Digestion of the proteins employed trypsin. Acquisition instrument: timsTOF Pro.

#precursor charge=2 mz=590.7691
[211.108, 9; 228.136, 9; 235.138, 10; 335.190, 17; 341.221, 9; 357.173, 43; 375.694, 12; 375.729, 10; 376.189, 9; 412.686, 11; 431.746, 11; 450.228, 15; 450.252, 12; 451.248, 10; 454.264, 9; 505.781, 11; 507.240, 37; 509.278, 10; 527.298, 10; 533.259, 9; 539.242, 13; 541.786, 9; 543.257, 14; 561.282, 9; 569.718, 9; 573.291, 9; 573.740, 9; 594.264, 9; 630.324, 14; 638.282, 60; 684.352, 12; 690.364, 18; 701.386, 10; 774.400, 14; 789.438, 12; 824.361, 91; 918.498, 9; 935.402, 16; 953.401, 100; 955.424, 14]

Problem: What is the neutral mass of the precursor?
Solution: 1179.524 Da = 2 × (m/z − 1.00728).

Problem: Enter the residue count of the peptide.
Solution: It has 10 residues.

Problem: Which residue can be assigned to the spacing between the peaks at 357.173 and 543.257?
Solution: The residue mass of tryptophan (W) is 186.079, which matches the gap of 186.084.

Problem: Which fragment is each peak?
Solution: y3+ at 335.190 | y4+ at 450.228 | y5+ at 507.240 | y6+ at 638.282 | y7+ at 824.361 | y7++ at 412.686 | y8+ at 953.401 | b2+ at 228.136 | b3+ at 357.173 | b4+ at 543.257 | y8-H2O+ at 935.402 | b2-NH3+ at 211.108

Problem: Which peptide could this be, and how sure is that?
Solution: NLEWMGDSTK (high)

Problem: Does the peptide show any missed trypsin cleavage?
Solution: No, none.